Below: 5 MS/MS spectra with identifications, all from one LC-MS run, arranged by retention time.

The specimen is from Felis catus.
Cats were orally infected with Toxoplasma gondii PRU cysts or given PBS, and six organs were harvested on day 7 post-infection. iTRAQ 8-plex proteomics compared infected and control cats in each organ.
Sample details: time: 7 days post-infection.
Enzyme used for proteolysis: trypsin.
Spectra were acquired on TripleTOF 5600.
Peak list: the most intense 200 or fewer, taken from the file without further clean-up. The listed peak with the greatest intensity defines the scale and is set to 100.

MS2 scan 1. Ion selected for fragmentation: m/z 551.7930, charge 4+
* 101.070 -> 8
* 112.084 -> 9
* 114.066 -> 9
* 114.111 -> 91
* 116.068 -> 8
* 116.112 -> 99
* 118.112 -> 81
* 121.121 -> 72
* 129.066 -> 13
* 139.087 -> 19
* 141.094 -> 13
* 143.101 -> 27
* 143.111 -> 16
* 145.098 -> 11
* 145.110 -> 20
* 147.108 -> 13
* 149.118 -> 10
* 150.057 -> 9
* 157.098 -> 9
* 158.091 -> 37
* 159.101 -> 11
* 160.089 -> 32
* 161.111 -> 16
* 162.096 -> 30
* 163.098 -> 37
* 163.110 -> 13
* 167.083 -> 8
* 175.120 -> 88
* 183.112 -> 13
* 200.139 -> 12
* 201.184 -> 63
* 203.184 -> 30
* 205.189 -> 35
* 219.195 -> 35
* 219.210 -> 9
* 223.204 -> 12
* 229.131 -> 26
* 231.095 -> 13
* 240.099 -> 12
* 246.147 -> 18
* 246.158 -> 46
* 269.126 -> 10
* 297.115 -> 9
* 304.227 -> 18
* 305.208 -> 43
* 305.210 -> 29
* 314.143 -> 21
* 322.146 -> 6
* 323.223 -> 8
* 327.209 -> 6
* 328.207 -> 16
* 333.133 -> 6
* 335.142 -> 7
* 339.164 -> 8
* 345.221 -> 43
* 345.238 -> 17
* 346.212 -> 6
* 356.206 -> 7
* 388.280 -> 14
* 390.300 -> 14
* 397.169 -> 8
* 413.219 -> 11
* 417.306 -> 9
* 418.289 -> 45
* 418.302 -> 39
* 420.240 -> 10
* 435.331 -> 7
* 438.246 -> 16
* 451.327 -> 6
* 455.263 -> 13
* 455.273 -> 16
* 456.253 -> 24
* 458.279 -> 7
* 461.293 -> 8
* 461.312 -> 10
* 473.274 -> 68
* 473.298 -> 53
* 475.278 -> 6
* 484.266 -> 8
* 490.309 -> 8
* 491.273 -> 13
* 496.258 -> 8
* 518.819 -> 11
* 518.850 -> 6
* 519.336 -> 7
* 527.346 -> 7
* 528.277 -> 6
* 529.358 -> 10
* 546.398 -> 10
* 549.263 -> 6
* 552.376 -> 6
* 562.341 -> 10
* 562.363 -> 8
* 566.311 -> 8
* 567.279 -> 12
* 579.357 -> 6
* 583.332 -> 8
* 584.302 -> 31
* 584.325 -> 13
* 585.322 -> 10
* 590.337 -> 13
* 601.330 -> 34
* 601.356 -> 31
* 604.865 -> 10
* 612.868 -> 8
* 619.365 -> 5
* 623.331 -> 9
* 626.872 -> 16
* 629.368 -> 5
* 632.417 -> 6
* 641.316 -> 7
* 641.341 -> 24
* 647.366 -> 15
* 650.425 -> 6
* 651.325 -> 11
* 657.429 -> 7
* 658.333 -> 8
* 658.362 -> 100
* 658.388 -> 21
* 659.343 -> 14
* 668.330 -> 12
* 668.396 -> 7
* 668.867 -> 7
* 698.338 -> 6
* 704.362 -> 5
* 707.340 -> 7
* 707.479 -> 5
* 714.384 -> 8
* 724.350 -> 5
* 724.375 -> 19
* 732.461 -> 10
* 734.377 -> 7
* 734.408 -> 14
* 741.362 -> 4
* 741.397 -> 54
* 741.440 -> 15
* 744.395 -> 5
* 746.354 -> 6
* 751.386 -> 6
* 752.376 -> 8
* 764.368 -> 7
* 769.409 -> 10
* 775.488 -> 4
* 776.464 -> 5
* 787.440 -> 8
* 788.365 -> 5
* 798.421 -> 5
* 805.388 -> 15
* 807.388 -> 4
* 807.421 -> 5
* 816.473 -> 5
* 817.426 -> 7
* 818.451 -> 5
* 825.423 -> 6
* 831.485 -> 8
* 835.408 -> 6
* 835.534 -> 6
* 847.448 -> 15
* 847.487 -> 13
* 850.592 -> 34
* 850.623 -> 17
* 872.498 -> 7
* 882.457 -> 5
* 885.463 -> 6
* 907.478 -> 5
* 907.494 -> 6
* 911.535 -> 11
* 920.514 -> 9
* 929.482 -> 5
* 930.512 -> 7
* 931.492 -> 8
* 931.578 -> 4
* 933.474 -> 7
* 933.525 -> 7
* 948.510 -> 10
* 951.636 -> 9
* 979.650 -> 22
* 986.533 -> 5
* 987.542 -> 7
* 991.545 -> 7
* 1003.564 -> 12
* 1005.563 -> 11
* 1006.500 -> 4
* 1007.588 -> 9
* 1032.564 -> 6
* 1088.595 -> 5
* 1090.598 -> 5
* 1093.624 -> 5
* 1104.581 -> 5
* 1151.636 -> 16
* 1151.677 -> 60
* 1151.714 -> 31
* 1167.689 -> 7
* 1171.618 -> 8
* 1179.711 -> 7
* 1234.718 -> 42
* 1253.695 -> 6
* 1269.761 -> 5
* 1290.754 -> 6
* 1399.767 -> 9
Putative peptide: [+304.2054]-LK[+304.2054]EGDTM[+15.9949]M[+15.9949]GQQVAR [firm]
Chemical formula: C77[13C]14H158N26[15N]2O30S2 | Explained intensity: 40% | Measured neutral mass: 2203.143 Da | Order taken from the database: G4-D5
Ions assigned: 658.36 is y6; 116.11 is tag reporter; 114.11 is tag reporter; 175.12 is y1; 118.11 is tag reporter; 121.12 is tag reporter; 473.27 is y4; 1151.68 is b5; 741.40 is y7-CH4SO; 246.16 is y2; 345.22 is y3; 1234.72 is b6-H2O; 418.30 is b1; 158.09 is y1-NH3; 601.33 is y5; 850.59 is b2; 601.36 is int. K[+304.2054]EG-H2O; 305.21 is whole tag; 229.13 is y2-NH3; 456.25 is y4-NH3; 641.34 is y6-NH3; 979.65 is b3; 314.14 is int. GQQ; 455.27 is y4-H2O; 626.87 is b6++; 805.39 is y7; 390.30 is a1; 584.33 is y5-NH3; 951.64 is a3; 1399.77 is b7; 101.07 is imm Q; 788.37 is y7-NH3; 619.37 is int. K[+304.2054]EG

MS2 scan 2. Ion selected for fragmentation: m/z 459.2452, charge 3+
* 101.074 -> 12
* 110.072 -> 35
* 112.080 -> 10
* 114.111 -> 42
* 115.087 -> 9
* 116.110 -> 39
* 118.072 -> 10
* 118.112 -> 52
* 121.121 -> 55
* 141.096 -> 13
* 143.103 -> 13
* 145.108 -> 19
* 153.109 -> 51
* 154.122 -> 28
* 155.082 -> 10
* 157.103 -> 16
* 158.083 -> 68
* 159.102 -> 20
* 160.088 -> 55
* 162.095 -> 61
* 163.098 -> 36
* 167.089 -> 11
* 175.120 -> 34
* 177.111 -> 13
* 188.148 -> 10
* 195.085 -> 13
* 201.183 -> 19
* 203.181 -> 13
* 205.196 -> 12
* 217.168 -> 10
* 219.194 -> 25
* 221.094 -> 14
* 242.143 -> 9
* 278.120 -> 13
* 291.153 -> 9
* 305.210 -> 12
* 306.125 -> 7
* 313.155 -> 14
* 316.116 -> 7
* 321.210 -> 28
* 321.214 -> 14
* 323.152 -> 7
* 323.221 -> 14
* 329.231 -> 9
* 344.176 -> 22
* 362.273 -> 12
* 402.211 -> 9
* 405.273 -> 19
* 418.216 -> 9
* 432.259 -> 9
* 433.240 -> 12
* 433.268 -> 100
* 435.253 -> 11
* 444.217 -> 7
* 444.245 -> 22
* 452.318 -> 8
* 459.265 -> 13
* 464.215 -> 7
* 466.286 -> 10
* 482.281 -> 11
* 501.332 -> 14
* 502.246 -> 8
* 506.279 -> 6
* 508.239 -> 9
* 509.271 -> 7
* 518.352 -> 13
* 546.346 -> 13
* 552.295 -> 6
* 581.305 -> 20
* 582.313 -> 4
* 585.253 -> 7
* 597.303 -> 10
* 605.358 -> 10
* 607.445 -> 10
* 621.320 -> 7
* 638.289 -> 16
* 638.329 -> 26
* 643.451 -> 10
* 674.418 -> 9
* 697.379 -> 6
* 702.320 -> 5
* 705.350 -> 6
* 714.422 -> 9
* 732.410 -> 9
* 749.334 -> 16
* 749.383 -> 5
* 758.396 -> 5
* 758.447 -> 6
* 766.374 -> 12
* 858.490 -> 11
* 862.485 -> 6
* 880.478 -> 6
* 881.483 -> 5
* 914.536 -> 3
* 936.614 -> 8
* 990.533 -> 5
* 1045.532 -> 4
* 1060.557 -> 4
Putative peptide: [+304.2054]-QLQGHM[+15.9949]WR [firm]
Chemical formula: C53[13C]7H94N19[15N]O15S | Explained intensity: 28% | Measured neutral mass: 1374.714 Da | Order taken from the database: L2-Q3, M6-W7
Ions assigned: 433.27 is b1; 121.12 is tag reporter; 118.11 is tag reporter; 114.11 is tag reporter; 116.11 is tag reporter; 110.07 is imm H; 175.12 is y1; 344.18 is y2-NH3; 405.27 is a1; 291.15 is y4-CH4SO++; 508.24 is y3; 674.42 is b3; 714.42 is b4-NH3; 323.15 is y4++; 702.32 is y5

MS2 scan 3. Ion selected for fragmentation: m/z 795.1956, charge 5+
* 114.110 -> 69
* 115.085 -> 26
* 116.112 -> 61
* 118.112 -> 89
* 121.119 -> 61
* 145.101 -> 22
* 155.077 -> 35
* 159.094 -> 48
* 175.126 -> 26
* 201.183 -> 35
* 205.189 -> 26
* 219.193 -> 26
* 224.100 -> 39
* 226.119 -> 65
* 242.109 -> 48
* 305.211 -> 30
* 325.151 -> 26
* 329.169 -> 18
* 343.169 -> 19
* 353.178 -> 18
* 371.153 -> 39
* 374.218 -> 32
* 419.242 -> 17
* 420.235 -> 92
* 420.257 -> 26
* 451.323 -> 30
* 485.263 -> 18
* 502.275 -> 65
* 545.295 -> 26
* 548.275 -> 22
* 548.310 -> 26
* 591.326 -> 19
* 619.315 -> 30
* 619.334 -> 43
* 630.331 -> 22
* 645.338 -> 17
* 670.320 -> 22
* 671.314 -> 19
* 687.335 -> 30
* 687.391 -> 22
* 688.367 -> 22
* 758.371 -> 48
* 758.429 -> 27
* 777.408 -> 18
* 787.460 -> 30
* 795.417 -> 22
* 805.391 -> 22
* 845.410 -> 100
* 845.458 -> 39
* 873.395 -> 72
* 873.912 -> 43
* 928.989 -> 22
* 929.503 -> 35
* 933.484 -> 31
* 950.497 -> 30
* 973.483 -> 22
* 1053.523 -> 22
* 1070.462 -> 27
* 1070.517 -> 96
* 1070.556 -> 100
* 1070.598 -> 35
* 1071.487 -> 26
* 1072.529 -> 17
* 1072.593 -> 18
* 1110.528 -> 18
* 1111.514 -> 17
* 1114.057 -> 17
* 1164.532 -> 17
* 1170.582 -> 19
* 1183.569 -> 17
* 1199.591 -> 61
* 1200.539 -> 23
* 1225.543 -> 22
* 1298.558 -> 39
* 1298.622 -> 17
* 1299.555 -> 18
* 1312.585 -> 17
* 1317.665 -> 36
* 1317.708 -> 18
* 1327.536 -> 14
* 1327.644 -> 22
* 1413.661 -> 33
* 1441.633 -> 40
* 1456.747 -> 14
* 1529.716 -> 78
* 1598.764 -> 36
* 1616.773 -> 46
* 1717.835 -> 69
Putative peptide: [+304.2054]-DGAAWQRPMPDSEPGSEPQK[+304.2054]EPQSAGQQAGAR [good]
Chemical formula: C153[13C]14H263N51[15N]2O57S | Explained intensity: 43% | Measured neutral mass: 3970.942 Da | Order taken from the database: G2-A4, W5-Q6, P8-M9, P10-D11, P14-E17, P18-K20, S24-G26, A29-R32
Ions assigned: 845.41 is y9; 1070.52 is y11; 420.24 is b1; 118.11 is tag reporter; 1529.72 is b11; 114.11 is tag reporter; 502.28 is y5; 121.12 is tag reporter; 116.11 is tag reporter; 1199.59 is y12; 159.09 is imm W; 1616.77 is b12; 619.33 is b4; 371.15 is int. SEPG; 1598.76 is b12-H2O; 1317.67 is b9; 374.22 is y4; 933.48 is b6; 305.21 is whole tag; 787.46 is int. EPQK[+304.2054]; 545.30 is b7++; 928.99 is y15++; 630.33 is y6; 670.32 is y7-NH3; 973.48 is y10; 1053.52 is y11-NH3; 1114.06 is y19++; 1072.53 is b7-NH3

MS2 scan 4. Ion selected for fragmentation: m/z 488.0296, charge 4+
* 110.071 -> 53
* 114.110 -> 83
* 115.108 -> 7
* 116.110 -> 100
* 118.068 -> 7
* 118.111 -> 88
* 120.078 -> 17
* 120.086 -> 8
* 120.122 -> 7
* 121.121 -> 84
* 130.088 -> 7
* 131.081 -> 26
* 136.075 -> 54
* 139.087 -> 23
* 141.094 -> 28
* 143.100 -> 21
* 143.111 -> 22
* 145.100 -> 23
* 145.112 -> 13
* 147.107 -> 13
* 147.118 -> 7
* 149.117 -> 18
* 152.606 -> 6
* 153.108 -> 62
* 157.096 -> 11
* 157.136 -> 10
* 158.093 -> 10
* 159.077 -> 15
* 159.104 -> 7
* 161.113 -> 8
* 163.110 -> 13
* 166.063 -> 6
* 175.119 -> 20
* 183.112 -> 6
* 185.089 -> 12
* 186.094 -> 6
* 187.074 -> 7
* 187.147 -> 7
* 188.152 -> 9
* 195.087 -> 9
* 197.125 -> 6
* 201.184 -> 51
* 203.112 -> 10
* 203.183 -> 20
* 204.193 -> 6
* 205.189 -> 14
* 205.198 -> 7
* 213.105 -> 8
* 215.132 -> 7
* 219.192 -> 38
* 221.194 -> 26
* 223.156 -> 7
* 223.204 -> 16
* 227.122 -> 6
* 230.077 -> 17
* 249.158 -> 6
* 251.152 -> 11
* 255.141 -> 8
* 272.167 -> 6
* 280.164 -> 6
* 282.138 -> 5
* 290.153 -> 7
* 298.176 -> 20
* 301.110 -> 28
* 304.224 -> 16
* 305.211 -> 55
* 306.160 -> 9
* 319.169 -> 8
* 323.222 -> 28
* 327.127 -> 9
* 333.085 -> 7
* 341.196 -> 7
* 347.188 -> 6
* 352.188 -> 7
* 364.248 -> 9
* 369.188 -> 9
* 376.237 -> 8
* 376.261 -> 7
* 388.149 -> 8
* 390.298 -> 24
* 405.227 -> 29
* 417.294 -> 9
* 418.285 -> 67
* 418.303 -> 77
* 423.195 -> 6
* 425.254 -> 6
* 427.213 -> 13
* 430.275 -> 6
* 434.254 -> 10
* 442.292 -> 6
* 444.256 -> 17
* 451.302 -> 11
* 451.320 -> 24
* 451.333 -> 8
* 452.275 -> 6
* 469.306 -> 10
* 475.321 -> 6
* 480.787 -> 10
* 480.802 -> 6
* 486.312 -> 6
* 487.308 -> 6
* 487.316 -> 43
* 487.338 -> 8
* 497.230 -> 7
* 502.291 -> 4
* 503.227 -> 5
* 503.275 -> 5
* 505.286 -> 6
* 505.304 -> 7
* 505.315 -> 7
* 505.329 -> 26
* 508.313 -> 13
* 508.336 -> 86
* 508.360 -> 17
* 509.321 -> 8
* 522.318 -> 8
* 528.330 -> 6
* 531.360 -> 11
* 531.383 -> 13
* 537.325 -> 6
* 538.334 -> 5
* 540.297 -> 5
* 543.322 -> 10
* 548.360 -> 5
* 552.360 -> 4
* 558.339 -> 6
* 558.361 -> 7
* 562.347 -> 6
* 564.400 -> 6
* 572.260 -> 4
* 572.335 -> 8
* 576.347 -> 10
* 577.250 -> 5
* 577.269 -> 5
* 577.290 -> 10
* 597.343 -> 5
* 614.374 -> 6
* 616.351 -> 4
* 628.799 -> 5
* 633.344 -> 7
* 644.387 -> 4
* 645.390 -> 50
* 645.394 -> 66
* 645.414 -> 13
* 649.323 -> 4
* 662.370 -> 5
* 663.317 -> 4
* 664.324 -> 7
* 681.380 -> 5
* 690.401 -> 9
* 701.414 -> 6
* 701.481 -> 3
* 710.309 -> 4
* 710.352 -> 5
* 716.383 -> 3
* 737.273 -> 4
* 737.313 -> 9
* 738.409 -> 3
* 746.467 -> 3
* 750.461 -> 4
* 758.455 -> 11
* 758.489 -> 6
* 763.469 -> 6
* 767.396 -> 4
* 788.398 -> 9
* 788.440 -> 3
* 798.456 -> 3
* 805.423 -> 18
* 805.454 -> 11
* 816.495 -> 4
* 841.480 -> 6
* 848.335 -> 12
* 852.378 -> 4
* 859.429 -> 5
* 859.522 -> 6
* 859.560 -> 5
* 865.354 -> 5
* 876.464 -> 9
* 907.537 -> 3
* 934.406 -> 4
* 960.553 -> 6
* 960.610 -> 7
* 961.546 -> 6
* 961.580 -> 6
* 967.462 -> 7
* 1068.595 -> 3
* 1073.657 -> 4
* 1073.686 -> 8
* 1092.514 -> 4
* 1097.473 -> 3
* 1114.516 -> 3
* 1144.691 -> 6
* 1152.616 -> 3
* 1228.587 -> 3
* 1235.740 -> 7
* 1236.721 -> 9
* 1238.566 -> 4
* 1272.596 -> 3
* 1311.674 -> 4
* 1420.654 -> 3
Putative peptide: [+304.2054]-ISANDAITTLHGK[+304.2054] [good]
Chemical formula: C71[13C]14H145N23[15N]2O26 | Explained intensity: 34% | Measured neutral mass: 1948.089 Da | Order taken from the database: A3-N4
Ions assigned: 116.11 is tag reporter; 118.11 is tag reporter; 508.34 is y2; 121.12 is tag reporter; 114.11 is tag reporter; 418.30 is b1; 645.39 is y3; 305.21 is whole tag; 110.07 is imm H; 301.11 is int. AND; 505.33 is b2; 451.32 is y1; 390.30 is a1; 805.42 is b5; 480.79 is y6++; 876.46 is b6; 788.40 is b5-NH3; 690.40 is b4; 558.36 is b3-H2O; 115.11 is tag reporter; 120.12 is tag reporter; 960.55 is y6; 1144.69 is y8; 528.33 is y7-H2O++; 537.33 is y7++; 758.49 is y4; 859.52 is y5; 859.43 is b6-NH3; 548.36 is a3; 1073.66 is y7

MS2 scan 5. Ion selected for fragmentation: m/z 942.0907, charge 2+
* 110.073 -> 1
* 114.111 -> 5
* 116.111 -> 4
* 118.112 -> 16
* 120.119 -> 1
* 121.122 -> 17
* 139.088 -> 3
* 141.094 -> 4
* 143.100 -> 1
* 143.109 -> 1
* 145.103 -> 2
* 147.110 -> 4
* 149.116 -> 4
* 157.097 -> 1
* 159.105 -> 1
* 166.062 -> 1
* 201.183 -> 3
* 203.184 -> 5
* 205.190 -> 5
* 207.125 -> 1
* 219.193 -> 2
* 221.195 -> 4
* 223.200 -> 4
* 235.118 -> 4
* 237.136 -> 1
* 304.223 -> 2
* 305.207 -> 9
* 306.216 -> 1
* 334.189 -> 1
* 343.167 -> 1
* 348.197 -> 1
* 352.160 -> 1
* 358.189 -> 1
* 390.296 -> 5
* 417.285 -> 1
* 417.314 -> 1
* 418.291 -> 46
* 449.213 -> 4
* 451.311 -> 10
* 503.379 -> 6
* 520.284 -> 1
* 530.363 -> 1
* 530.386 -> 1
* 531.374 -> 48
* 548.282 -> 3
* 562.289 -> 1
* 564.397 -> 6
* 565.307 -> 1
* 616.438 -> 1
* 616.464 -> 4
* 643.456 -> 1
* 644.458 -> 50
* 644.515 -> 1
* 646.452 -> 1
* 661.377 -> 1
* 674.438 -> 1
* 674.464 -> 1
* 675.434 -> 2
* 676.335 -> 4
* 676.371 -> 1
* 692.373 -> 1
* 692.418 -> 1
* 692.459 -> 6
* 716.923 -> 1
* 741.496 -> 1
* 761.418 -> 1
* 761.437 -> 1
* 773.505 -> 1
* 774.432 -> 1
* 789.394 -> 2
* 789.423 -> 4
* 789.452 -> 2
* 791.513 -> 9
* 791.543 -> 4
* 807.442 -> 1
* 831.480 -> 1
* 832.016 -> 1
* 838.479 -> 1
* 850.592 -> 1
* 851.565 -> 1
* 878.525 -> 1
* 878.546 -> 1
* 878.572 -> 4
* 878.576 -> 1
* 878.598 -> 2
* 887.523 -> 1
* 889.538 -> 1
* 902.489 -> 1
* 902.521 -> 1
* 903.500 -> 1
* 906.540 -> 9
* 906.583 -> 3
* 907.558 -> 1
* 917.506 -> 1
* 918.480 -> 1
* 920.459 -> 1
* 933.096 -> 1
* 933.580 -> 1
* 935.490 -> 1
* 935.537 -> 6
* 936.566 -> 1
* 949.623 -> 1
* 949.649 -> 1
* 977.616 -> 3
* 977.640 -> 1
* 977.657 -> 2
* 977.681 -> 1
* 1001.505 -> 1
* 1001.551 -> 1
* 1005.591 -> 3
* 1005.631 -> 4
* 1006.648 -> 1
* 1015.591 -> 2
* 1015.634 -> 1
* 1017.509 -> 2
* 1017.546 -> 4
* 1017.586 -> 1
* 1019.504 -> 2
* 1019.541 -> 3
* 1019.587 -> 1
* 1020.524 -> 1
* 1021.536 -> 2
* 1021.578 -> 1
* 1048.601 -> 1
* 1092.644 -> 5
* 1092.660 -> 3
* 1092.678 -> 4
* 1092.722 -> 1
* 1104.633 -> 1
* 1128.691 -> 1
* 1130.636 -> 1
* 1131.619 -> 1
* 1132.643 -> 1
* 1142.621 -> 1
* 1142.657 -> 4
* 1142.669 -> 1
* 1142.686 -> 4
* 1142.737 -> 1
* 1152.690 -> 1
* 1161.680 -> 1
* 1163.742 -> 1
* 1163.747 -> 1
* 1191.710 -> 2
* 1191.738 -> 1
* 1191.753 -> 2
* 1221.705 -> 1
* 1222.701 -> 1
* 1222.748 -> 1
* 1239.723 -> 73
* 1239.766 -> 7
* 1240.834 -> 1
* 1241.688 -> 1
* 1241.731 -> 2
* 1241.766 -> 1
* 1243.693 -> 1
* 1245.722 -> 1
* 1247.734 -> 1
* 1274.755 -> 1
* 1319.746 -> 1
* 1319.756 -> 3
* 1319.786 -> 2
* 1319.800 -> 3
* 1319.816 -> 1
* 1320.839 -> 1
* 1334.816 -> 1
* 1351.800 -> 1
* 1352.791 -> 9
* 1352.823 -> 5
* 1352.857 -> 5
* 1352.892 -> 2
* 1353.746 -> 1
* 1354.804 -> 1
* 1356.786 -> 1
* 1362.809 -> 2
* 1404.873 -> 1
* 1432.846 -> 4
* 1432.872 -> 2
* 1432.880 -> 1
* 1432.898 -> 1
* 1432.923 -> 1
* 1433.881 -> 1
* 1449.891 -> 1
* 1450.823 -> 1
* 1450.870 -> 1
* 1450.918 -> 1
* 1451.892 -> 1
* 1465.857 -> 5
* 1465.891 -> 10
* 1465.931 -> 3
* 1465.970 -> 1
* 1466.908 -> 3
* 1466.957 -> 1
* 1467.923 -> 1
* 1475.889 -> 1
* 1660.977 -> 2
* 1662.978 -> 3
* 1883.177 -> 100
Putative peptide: [+304.2054]-LILPHVDVQLK[+304.2054] [firm]
Chemical formula: C74[13C]14H151N21[15N]2O21 | Explained intensity: 66% | Measured neutral mass: 1882.167 Da | Order taken from the database: none
Ions assigned: 1883.18 is p; 1239.72 is y8; 644.46 is b3; 531.37 is b2; 418.29 is b1; 121.12 is tag reporter; 118.11 is tag reporter; 1465.89 is y10; 451.31 is y1; 906.54 is y5; 564.40 is y2; 692.46 is y3; 503.38 is a2; 390.30 is a1; 1352.82 is y9; 114.11 is tag reporter; 676.34 is int. PHVDVQ; 616.46 is a3; 235.12 is int. PH; 1005.63 is y6; 449.21 is int. PHVD; 791.54 is y4; 116.11 is tag reporter; 1092.68 is b7; 878.57 is b5; 1142.69 is y7; 1319.80 is b9; 548.28 is int. PHVDV; 977.66 is b6; 675.43 is y3-NH3; 207.13 is int. PH-CO; 1432.88 is b10; 334.19 is int. PHV; 1191.74 is b8; 1221.71 is y8-H2O; 949.65 is a6; 352.16 is int. HVD; 1433.88 is b10 M+1; 933.10 is p-H2O++; 933.58 is p-NH3++; 120.12 is tag reporter; 1334.82 is y9-H2O; 110.07 is imm H; 237.14 is int. HV; 889.54 is y5-NH3; 1222.70 is y8-H2O M+1; 1163.74 is a8